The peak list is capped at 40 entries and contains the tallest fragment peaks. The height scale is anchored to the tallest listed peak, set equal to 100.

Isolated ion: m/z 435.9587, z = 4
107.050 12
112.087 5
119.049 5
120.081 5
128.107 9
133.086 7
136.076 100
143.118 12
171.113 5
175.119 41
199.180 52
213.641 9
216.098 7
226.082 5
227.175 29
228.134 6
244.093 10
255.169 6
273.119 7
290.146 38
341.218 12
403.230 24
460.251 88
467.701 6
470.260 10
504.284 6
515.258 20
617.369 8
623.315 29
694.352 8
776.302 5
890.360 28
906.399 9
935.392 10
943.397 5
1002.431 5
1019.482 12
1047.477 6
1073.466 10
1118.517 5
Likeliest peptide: no confident match
Measured neutral mass: 1739.806 Da

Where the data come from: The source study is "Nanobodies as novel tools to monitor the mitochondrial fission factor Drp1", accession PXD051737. Species sampled: Homo sapiens. Recorded for this sample: strain: HEK293; material: cell lysate pull-down (bound fraction); extract: nanotrap immunoprecipitation. enzyme=trypsin. Instrument: Q Exactive HF. Fragment m/z values are singly charged equivalents where a charge could be assigned, and as recorded otherwise.